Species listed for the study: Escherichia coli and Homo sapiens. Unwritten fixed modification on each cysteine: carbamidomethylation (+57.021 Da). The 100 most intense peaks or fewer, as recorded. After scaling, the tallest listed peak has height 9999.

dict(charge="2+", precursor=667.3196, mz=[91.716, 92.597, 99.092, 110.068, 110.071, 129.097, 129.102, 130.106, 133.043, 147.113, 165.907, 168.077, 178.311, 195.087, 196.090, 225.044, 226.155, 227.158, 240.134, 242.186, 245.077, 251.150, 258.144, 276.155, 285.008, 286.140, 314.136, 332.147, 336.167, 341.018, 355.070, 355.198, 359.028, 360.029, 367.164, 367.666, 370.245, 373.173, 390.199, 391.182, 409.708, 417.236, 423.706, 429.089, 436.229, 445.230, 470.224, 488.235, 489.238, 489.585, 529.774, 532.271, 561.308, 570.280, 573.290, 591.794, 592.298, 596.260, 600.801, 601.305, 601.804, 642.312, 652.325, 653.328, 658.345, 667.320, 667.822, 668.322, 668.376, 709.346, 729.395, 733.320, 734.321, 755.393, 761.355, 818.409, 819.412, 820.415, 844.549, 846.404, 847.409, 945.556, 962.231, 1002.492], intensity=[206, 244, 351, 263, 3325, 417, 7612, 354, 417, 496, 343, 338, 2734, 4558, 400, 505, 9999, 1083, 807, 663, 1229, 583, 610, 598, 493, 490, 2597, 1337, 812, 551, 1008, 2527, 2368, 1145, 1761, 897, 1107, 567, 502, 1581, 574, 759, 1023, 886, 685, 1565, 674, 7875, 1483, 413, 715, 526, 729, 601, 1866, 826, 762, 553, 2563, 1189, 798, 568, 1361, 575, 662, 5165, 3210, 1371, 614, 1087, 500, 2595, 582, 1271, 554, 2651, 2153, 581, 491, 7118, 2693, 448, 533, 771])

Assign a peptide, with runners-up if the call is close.
HGHLQCLPKED
Conf.: almost certain

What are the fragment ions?
imm. H = 110.071, imm. C(cam) = 133.043, b2+ = 195.087, b2+ 13C = 196.090, PK internal = 226.155, PK internal 13C = 227.158, KE-H2O internal = 240.134, y2-H2O+ = 245.077, HL internal = 251.150, KE internal = 258.144, b3-H2O+ = 314.136, b3+ = 332.147, PKE internal = 355.198, b6++ = 367.164, b6++ 13C = 367.666, y3-H2O+ = 373.173, y3+ = 391.182, a4+ = 417.236, b7++ = 423.706, GHLQ internal = 436.229, b4+ = 445.230, y4-H2O+ = 470.224, y4+ = 488.235, y4+ 13C = 489.238, y9++ = 570.280, b5+ = 573.290, b10-H2O++ = 591.794, b10-H2O++ 13C = 592.298, b10++ = 600.801, b10++ 13C = 601.305, b10++ 13C2 = 601.804, prec++ = 667.320, prec++ 13C = 667.822, prec++ 13C2 = 668.322, b6+ = 733.320, b6+ 13C = 734.321, y6+ = 761.355, a7+ = 818.409, a7+ 13C = 819.412, a7+ 13C2 = 820.415, b7+ = 846.404, b7+ 13C = 847.409, y8+ = 1002.492